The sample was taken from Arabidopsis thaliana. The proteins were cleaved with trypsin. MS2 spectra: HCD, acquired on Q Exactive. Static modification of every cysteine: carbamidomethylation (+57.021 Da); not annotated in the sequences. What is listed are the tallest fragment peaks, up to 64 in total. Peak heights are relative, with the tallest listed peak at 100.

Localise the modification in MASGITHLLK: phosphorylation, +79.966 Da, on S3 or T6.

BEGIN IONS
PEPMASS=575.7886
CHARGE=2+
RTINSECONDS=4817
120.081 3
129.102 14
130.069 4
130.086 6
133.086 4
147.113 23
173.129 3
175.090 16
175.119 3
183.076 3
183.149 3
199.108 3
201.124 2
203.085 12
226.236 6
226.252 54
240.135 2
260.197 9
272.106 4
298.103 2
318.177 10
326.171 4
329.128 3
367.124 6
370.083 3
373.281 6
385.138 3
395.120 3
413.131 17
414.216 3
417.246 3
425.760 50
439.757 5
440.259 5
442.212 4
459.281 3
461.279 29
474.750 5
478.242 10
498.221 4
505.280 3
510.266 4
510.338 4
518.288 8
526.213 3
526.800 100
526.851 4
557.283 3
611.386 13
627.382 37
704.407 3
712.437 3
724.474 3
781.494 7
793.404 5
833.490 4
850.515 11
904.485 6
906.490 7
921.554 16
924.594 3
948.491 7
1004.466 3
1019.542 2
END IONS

Ion evidence (y5 at 611.386, y6 at 724.474 and y7 at 781.494) fits S3, not T6. MAS[Phospho]GITHLLK, with S3 as the site.

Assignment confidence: very strong, 99%
Ions assigned:
mz,ion
147.113,y1
260.197,y2
373.281,y3
510.338,y4
611.386,y5
724.474,y6
781.494,y7
948.491,y8
474.750,y8 2+
510.266,y9 2+
203.085,b2
370.083,b3
1004.466,b9
129.102,y1-H2O
130.086,y1-NH3
850.515,y8-H3PO4
425.760,y8-H3PO4 2+
921.554,y9-H3PO4
461.279,y9-H3PO4 2+
272.106,b3-H3PO4
329.128,b4-H3PO4
442.212,b5-H3PO4
793.404,b8-H3PO4
906.490,b9-H3PO4
175.090,a2
526.800,p-H3PO4 2+